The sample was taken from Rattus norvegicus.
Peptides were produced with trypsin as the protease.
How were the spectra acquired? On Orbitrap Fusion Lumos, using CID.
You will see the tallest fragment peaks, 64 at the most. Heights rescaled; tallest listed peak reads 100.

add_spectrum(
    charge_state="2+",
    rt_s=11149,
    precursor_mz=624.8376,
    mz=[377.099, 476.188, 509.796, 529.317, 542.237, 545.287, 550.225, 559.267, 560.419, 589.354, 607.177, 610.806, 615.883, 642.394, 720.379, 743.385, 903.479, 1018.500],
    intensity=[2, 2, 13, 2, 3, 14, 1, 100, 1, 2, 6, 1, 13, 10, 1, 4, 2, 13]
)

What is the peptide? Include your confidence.
(+229.16)-AEVITC(+57.02)DVL, secure

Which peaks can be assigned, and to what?
b3	529.32
b4	642.39
y6	720.38
b6	903.48
b7	1018.50

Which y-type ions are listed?
y6.